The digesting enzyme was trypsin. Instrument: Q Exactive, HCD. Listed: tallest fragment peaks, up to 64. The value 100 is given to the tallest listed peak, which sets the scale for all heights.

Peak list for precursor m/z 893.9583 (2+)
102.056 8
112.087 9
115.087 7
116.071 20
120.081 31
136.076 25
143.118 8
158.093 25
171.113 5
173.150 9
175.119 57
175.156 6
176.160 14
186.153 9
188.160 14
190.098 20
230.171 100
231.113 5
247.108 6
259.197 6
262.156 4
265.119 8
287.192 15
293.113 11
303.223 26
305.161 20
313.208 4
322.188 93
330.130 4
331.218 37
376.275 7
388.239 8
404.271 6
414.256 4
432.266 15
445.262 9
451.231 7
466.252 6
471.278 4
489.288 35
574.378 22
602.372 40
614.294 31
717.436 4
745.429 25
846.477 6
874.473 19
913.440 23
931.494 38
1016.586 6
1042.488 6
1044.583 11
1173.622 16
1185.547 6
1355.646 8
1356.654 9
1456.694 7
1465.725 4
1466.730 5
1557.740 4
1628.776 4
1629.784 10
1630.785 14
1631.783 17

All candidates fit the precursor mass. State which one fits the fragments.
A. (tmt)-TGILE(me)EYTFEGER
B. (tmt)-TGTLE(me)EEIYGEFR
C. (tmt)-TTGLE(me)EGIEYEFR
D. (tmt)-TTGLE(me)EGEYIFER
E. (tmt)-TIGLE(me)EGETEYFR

Chosen: C ((tmt)-TTGLE(me)EGIEYEFR).

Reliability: 90%
Interpreted peaks:
ion	m/z
y1	175.119
y2	322.188
y3	451.231
y4	614.294
y7	913.440
y8	1042.488
y9	1185.547
y11	1355.646
y12	1456.694
b1	331.218
b2	432.266
b3	489.288
b4	602.372
b5	745.429
b6	874.473
b7	931.494
b8	1044.583
b9	1173.622
b11	1465.725
y1-NH3	158.093
y2-NH3	305.161
b2-H2O	414.256
b3-H2O	471.278
a1	303.223
a2	404.271
a4	574.378
a5	717.436
a6	846.477
a8	1016.586
int. GL-CO	143.118
int. GL	171.113
int. EY-CO	265.119
int. EY	293.113
int. E(me)EG	330.130
immonium E	102.056
immonium R-NH3	112.087
immonium F	120.081
immonium Y	136.076
cleaved tag	230.171
y11 13C	1356.654
b11 13C	1466.730